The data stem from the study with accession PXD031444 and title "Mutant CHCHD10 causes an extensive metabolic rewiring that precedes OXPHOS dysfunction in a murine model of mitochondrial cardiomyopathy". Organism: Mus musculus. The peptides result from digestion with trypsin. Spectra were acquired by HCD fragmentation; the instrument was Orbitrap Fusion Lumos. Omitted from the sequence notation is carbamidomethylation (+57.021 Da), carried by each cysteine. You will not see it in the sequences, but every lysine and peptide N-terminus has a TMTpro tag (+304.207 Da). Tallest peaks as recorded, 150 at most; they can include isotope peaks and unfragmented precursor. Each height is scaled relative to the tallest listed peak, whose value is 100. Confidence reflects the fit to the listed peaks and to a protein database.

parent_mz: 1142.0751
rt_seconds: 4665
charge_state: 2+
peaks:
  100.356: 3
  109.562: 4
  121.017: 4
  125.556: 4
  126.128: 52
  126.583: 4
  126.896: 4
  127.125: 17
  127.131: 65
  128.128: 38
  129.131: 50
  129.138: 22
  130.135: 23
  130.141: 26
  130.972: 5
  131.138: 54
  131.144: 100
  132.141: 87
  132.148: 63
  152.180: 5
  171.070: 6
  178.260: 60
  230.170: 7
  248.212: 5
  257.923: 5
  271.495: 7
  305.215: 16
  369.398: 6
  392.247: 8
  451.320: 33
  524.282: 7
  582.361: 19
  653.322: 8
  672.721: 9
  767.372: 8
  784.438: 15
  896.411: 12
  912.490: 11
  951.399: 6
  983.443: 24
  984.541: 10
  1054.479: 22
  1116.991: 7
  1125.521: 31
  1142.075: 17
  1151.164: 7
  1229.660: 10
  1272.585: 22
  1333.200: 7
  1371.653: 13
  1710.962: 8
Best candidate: SCTNESAAFVQAMMK, probability 99%
Elemental formula: C84[13C]14H161N21[15N]4O30S3 | Calculated monoisotopic mass: 2282.1354 Da | Error: +0.1 ppm | Explained intensity: 83% | Backbone bonds with an ion: 12 of 14 | Protein match: Carnitine O-palmitoyltransferase 1, muscle isoform (Cpt1b, Q924X2) | Residues: 607-621 | Taxon: Mus musculus | Measured neutral mass: 2282.136 Da
Fragment annotation: tag reporter (126.128), tag reporter (127.125), tag reporter (127.131), tag reporter (128.128), tag reporter (129.131), tag reporter (129.138), tag reporter (130.135), tag reporter (130.141), tag reporter (131.138), tag reporter (131.144), tag reporter (132.141), tag reporter (132.148), whole tag (305.215), b1 (392.247), y1 (451.320), a2 (524.282), y2 (582.361), b3 (653.322), b4 (767.372), y4 (784.438), b5 (896.411), y5 (912.490), b6 (983.443), b7 (1054.479), b8 (1125.521), parent++ (1142.075), y8 (1229.660), b9 (1272.585), b10 (1371.653)